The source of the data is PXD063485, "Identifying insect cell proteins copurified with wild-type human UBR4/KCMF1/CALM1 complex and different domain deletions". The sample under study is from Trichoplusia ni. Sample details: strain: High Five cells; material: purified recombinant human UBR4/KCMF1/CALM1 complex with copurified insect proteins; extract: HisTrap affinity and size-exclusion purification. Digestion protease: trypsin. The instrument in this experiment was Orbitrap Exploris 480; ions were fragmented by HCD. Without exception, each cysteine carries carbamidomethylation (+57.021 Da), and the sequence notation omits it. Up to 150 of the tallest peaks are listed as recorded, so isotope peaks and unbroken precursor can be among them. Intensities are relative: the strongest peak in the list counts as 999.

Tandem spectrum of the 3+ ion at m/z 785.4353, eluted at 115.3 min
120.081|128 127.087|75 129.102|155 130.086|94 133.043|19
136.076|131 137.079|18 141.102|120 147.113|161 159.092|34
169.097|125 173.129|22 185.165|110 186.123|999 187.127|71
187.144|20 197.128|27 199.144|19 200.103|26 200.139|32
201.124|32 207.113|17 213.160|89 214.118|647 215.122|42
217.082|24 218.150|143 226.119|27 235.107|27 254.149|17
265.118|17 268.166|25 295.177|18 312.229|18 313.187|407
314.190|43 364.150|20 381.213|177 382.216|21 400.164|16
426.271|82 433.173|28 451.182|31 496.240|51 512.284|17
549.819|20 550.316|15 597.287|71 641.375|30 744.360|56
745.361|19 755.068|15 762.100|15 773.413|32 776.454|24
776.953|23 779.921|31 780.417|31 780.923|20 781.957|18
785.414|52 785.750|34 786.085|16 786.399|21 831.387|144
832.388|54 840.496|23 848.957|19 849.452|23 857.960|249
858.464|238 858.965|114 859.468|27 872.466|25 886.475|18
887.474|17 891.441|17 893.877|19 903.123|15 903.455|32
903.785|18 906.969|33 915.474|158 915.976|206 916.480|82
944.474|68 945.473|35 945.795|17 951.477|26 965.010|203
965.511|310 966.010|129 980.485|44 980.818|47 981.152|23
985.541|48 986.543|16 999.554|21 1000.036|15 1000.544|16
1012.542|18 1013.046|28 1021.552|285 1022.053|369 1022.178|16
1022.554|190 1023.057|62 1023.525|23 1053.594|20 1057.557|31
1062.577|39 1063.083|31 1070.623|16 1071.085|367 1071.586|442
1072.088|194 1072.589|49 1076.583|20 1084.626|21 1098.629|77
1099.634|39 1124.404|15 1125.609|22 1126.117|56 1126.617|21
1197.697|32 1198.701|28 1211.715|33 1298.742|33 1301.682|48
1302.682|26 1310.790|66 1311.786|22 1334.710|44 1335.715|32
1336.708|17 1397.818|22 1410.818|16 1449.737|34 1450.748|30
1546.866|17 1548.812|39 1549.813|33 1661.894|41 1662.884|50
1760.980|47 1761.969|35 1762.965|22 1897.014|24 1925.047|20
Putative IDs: {"NVVLVDGVRTPFLLSFTDYAK": "very likely"}
Molecular formula: C110H172N26O31 | Calculated mass: 2353.2682 Da | Mass error: +6.7 ppm | Share of listed intensity explained: 77% | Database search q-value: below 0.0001 | Residues whose order the peaks leave open: N1-V2, G7-V8, R9-T10, P11-F12
Fragment assignments: 120.081 [imm. F], 129.102 [y1-18], 130.086 [y1-17], 136.076 [imm. Y], 137.079 [imm. Y iso1], 147.113 [y1], 185.165 [int VL-28], 186.123 [a2], 187.127 [a2 iso1], 199.144 [int VV], 200.139 [y2-18], 201.124 [y2-17], 207.113 [int SF-28], 213.160 [int VL], 214.118 [b2], 215.122 [b2 iso1], 217.082 [int TD], 218.150 [y2], 235.107 [int SF], 295.177 [b3-18], 312.229 [int VVL], 313.187 [b3], 314.190 [b3 iso1], 364.150 [int FTD], 381.213 [y3], 382.216 [y3 iso1], 426.271 [b4], 451.182 [int SFTD], 496.240 [y4], 597.287 [y5], 744.360 [y6], 745.361 [y6 iso1], 779.921 [y13^2+], 780.417 [y13^2+ iso1], 780.923 [y13^2+ iso2], 831.387 [y7], 832.388 [y7 iso1], 848.957 [y15-18^2+], 849.452 [y15-17^2+], 857.960 [y15^2+], 858.464 [y15^2+ iso1], 858.965 [y15^2+ iso2], 859.468 [y15^2+ iso3], 906.969 [y16-17^2+], 915.474 [y16^2+], 915.976 [y16^2+ iso1], 916.480 [y16^2+ iso2], 944.474 [y8], 945.473 [y8 iso1], 965.010 [y17^2+], 965.511 [y17^2+ iso1], 966.010 [y17^2+ iso2], 1012.542 [y18-18^2+], 1013.046 [y18-17^2+], 1021.552 [y18^2+], 1022.053 [y18^2+ iso1], 1022.554 [y18^2+ iso2], 1023.057 [y18^2+ iso3], 1057.557 [y9], 1062.577 [y19-17^2+], 1063.083 [y19-17^2+ iso1], 1071.085 [y19^2+], 1071.586 [y19^2+ iso1], 1072.088 [y19^2+ iso2], 1072.589 [y19^2+ iso3], 1301.682 [y11], 1302.682 [y11 iso1], 1410.818 [b13]